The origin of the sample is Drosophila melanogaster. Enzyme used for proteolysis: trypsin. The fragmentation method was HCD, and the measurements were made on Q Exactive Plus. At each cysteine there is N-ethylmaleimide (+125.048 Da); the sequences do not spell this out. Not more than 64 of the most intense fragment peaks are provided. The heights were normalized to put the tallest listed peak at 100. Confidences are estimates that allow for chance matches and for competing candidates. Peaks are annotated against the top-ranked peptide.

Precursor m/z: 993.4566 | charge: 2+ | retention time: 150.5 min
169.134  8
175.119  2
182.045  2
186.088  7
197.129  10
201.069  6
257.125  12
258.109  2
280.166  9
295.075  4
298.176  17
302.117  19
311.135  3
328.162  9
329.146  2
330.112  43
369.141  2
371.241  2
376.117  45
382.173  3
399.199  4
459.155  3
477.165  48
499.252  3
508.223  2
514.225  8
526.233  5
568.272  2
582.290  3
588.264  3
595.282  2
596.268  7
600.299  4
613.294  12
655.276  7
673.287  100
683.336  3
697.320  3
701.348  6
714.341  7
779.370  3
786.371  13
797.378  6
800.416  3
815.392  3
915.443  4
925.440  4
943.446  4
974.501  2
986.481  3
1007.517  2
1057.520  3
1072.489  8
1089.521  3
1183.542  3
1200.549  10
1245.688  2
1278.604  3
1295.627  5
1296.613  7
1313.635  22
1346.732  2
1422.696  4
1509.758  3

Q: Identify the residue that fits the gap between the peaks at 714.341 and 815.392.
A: Here the gap is 101.051, a match for threonine (T) with its residue mass of 101.048.

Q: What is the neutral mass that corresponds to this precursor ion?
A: Computed: 1984.899 Da. Method: (m/z − 1.00728) × 2.

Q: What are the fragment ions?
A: 376.117 (y2 +CE) | 477.165 (y3 +T) | 673.287 (y5 +PV) | 786.371 (y6 +L) | 186.088 (b2 +NA) | 257.125 (b3 +A) | 328.162 (b4 +A) | 399.199 (b5 +A) | 514.225 (b6 +D) | 613.294 (b7 +V) | 714.341 (b8 +T) | 815.392 (b9 +T) | 943.446 (b10 +Q) | 1072.489 (b11 +E) | 1200.549 (b12 +Q) | 1313.635 (b13 +L) | 1509.758 (b15 +PV) | 459.155 (y3-H2O) | 655.276 (y5-H2O) | 311.135 (b4-NH3) | 382.173 (b5-NH3) | 595.282 (b7-H2O) | 596.268 (b7-NH3) | 697.320 (b8-NH3) | 797.378 (b9-H2O) | 925.440 (b10-H2O) | 1295.627 (b13-H2O) | 1296.613 (b13-NH3) | 169.134 (int PV-CO) | 197.129 (int PV) | 258.109 (int QE) | 280.166 (int PVT-H2O) | 298.176 (int PVT) | 302.117 (int TC-CO) | 329.146 (int AAAD) | 330.112 (int TC) | 499.252 (int QEQL) | 526.233 (int PVTC)

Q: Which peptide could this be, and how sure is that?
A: NAAAADVTTQEQLPVTCE
Confidence in the match: 99%

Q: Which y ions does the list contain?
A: y2, y3, y5 and y6.